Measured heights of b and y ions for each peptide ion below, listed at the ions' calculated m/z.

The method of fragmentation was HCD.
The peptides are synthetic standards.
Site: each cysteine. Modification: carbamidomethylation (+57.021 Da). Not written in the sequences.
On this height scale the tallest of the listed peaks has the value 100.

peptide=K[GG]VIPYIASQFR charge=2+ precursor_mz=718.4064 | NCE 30
add_peak(175.119, 1) (y1)
add_peak(342.214, 12) (b2)
add_peak(455.298, 35) (b3)
add_peak(491.261, 4) (y8++)
add_peak(537.278, 2) (y4)
add_peak(547.803, 4) (y9++)
add_peak(608.315, 6) (y5)
add_peak(721.399, 4) (y6)
add_peak(828.498, 1) (b6)
add_peak(884.462, 4) (y7)
add_peak(981.515, 100) (y8)
add_peak(1094.599, 28) (y9)
add_peak(1193.668, 3) (y10)

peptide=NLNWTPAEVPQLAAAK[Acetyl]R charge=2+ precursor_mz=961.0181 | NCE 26
add_peak(175.119, 1) (y1)
add_peak(228.134, 14) (b2)
add_peak(342.177, 11) (b3)
add_peak(345.224, 1) (y2)
add_peak(416.262, 3) (y3)
add_peak(487.299, 3) (y4)
add_peak(528.257, 9) (b4)
add_peak(558.336, 4) (y5)
add_peak(629.304, 16) (b5)
add_peak(646.870, 8) (y12++)
add_peak(671.420, 1) (y6)
add_peak(697.394, 3) (y13++)
add_peak(896.531, 36) (y8)
add_peak(995.600, 10) (y9)
add_peak(1025.505, 3) (b9)
add_peak(1124.642, 5) (y10)
add_peak(1195.679, 3) (y11)
add_peak(1292.732, 100) (y12)
add_peak(1393.780, 21) (y13)
add_peak(1579.859, 5) (y14)

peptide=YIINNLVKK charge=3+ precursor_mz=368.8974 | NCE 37
add_peak(147.113, 100) (y1)
add_peak(275.208, 95) (y2)
add_peak(277.155, 37) (b2)
add_peak(374.276, 49) (y3)
add_peak(390.239, 4) (b3)
add_peak(487.360, 19) (y4)
add_peak(504.282, 2) (b4)
add_peak(601.403, 19) (y5)
add_peak(618.325, 5) (b5)
add_peak(715.446, 51) (y6)
add_peak(731.409, 30) (b6)
add_peak(828.530, 7) (y7)